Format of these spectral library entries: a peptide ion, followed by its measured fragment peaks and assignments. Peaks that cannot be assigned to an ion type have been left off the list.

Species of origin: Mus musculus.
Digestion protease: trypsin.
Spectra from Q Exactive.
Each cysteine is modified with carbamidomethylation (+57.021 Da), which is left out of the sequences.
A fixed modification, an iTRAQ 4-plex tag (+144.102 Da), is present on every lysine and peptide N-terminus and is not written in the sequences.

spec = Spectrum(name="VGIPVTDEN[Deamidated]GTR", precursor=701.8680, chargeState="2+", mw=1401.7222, mz=[145.109,158.092,175.119,216.182,244.177,280.164,298.176,301.199,316.162,333.188,386.288,413.204,414.283,430.204,431.186,448.215,577.257,793.329,892.399,971.441,989.453,1159.561], intensity=[534,67,199,69,96,65,115,371,55,1000,545,48,289,76,54,197,320,59,35,42,639,131], ann=["whole tag","y1-NH3+","y1+","a1+","b1+","int(PVT-H2O)","int(PVT)","b2+","y3-NH3+","y3+","a3+","int(PVTD)","b3+","y4-H2O+","y4-NH3+","y4+","y5+","y7+","y8+","y9-H2O+","y9+","y11+"])
Reliability: 99%

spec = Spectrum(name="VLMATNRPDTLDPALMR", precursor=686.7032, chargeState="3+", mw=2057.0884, mz=[112.087,141.102,145.108,158.092,169.097,175.119,213.087,216.182,217.137,244.178,245.132,282.181,289.133,306.159,357.262,402.217,413.221,419.245,460.308,465.769,488.303,542.245,559.340,570.306,571.809,587.333,622.334,702.358,736.389,785.905,820.432,851.423,907.967,916.492,1128.572], intensity=[18,16,152,31,48,178,18,64,33,89,22,69,50,21,70,30,13,13,22,16,54,25,38,61,37,1000,16,16,107,24,13,39,74,64,71], ann=["Imm-R-NH3","int(PA-CO)","whole tag","y1-NH3+","int(PA)","y1+","int(PD)","a1+","int(LM-CO)","b1+","int(LM)","int(PAL)","y2-NH3+","y2+","b2+","y3-NH3+","int(PALM)","y3+","a3+","b7++","b3+","int(PDTLD)","b4+","y5-NH3+","b9++","y5+","b10++","y6+","b12++","y14++","b14++","y15++","y16++","y8+","y10+"])
Reliability: 99%

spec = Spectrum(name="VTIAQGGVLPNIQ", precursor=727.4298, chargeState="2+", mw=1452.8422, mz=[130.050,145.108,147.076,244.177,260.160,325.186,345.225,430.314,440.298,454.229,458.308,471.255,529.346,657.405,714.426,771.448,842.522,870.517,983.598], intensity=[212,414,438,203,366,547,405,222,184,154,597,363,749,453,290,1000,295,648,157], ann=["y1-NH3+","whole tag","y1+","b1+","y2+","int(LPN)","b2+","a3+","b3-H2O+","y4-NH3+","b3+","y4+","b4+","b5+","b6+","b7+","a8+","b8+","b9+"])
Reliability: 99%